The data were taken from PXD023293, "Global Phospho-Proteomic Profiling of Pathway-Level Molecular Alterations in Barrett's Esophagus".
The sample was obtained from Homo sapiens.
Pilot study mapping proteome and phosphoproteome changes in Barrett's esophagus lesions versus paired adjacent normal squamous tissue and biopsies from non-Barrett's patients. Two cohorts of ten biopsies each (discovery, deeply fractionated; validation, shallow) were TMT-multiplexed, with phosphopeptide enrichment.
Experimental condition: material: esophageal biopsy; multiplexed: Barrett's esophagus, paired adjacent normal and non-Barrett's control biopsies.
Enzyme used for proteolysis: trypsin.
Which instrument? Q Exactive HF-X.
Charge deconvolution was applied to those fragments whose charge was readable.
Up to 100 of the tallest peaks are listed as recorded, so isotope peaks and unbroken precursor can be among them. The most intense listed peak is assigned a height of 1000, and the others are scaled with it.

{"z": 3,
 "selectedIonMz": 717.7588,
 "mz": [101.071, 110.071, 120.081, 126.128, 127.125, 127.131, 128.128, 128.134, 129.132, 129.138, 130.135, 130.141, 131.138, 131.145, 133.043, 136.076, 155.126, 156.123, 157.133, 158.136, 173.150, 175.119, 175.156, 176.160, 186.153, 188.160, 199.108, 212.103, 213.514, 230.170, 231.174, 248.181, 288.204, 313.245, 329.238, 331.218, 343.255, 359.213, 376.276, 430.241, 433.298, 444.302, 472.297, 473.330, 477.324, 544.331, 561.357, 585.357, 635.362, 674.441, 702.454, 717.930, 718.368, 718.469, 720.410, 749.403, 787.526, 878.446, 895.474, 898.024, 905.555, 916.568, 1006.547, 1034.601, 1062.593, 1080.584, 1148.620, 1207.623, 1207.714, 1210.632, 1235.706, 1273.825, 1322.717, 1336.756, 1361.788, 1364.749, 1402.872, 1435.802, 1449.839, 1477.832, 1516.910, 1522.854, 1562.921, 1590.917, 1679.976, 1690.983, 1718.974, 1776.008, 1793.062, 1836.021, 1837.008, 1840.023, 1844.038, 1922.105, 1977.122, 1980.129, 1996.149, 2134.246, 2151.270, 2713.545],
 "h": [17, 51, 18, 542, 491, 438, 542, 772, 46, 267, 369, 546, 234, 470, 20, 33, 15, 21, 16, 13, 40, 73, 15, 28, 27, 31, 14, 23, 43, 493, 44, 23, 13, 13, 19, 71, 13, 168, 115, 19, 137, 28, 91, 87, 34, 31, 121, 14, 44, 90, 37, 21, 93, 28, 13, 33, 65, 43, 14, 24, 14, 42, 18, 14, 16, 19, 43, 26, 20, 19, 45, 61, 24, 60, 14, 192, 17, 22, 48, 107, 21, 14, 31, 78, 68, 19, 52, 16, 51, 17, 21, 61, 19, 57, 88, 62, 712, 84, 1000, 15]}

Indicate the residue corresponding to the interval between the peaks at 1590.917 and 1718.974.
A difference of 128.057 is observed; it matches glutamine (Q), residue mass 128.059.

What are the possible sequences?
[TMT6plex]-EIYNEK[TMT6plex]ELLQGK[TMT6plex] (prob. 0.99)

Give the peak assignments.
m/z 376.28: y1
m/z 433.30: y2
m/z 561.36: y3
m/z 674.44: y4
m/z 787.53: y5
m/z 916.57: y6
m/z 1273.83: y7
m/z 1402.87: y8
m/z 1516.91: y9
m/z 1679.98: y10
m/z 1793.06: y11
m/z 359.21: b1
m/z 472.30: b2
m/z 635.36: b3
m/z 749.40: b4
m/z 878.45: b5
m/z 1235.71: b6
m/z 1364.75: b7
m/z 1477.83: b8
m/z 1590.92: b9
m/z 1718.97: b10
m/z 1776.01: b11
m/z 544.33: y3-NH3
m/z 331.22: a1
m/z 444.30: a2
m/z 1207.71: a6
m/z 1336.76: a7
m/z 1449.84: a8
m/z 1562.92: a9
m/z 1690.98: a10
m/z 2151.27: p
m/z 101.07: imm. Q
m/z 136.08: imm. Y
m/z 230.17: cleaved tag
m/z 126.13: reporter ion
m/z 127.13: reporter ion
m/z 127.13: reporter ion
m/z 128.13: reporter ion
m/z 128.13: reporter ion
m/z 129.13: reporter ion
m/z 129.14: reporter ion
m/z 130.14: reporter ion
m/z 130.14: reporter ion
m/z 131.14: reporter ion
m/z 131.15: reporter ion
m/z 231.17: cleaved tag+i

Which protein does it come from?
Eukaryotic translation initiation factor 3 subunit E (EIF3E, P60228), residues 30 to 41.

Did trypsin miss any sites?
missed=1; after K6.

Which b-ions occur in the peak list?
b1, b2, b3, b4, b5, b6, b7, b8, b9, b10 and b11.

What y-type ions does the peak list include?
y1, y2, y3, y4, y5, y6, y7, y8, y9, y10 and y11.